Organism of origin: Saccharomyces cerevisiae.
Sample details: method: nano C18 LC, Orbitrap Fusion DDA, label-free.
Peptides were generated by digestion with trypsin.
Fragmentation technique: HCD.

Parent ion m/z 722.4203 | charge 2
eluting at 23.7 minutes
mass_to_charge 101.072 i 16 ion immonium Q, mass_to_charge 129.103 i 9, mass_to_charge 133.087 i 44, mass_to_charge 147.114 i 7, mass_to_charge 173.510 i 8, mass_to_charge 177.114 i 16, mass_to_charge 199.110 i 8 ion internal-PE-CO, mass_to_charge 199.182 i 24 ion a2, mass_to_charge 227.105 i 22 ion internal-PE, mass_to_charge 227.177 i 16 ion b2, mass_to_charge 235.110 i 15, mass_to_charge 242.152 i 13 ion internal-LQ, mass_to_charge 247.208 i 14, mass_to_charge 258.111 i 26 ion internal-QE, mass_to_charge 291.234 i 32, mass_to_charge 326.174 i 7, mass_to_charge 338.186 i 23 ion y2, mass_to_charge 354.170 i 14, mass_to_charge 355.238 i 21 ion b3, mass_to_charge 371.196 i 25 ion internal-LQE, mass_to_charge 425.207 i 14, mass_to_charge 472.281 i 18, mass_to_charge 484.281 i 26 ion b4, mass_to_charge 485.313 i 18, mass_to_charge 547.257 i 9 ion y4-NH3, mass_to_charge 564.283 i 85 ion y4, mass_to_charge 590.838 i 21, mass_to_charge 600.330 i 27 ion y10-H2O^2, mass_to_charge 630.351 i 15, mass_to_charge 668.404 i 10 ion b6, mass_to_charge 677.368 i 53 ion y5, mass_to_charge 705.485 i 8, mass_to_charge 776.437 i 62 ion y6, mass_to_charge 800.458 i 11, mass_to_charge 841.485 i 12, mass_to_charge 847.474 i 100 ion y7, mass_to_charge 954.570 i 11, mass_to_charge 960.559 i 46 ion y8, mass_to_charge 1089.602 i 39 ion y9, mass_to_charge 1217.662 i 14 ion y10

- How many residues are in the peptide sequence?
  It contains 12 residues.

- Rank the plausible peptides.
  1) LLQELAVIPEYR 0.99

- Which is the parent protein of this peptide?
  V-type proton ATPase subunit H (VMA13, P41807), residues 189 to 200.

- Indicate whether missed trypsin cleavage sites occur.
  None.